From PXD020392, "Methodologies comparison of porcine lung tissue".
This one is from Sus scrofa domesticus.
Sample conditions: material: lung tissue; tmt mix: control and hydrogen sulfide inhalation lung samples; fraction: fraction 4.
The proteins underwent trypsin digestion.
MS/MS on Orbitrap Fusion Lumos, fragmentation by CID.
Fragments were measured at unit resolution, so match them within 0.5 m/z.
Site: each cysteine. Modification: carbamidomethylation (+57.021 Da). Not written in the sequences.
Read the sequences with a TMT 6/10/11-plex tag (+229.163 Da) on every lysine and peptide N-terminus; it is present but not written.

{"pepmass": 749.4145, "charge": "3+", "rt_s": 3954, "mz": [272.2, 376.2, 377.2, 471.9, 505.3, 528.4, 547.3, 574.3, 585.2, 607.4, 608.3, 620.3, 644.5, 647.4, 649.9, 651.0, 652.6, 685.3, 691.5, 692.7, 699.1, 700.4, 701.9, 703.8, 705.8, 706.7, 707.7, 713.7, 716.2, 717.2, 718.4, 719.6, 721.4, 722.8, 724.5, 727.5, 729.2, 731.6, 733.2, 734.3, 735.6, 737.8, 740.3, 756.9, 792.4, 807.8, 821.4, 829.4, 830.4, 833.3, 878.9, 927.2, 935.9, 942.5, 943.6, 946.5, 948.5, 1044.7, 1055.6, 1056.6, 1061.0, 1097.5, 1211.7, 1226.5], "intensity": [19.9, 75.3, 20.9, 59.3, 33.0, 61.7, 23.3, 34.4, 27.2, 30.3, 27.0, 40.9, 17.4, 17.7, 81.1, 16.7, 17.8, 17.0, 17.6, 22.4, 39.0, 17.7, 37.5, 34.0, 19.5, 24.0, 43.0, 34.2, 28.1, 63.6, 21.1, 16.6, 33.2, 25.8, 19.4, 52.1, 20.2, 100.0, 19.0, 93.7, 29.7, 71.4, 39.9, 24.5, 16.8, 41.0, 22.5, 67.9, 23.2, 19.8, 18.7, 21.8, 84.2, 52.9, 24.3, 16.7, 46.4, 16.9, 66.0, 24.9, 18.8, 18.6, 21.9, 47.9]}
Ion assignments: y1 at 376.2; y1 13C at 377.2; y2 at 505.3; b8 2+ at 528.4; b9 2+ at 585.2; y3 at 620.3; b10 2+ at 649.9; y9 2+ at 652.6; y10-H2O 2+ at 700.4; b11 2+ at 707.7; y4 at 734.3; b12 2+ at 756.9; b6 at 829.4; b6 13C at 830.4; y5 at 833.3; b15 2+ at 935.9; b7 at 942.5; b7 13C at 943.6; y6 at 948.5; b8 at 1055.6; b8 13C at 1056.6
Suggested sequence: IQSATVLLNEDVNDEK - almost certain
Formula: C91[13C]8H166N22[15N]2O34 | Calculated monoisotopic mass: 2245.2207 Da | Error: +0.4 ppm | Matched intensity: 42% | Bond coverage: 10 of 15 | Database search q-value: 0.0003 | Protein match: F-box protein 22 (FBXO22, A0A8D0ZGU5) | Taxon: Sus scrofa | Order not fixed by the main ion series: I1-V6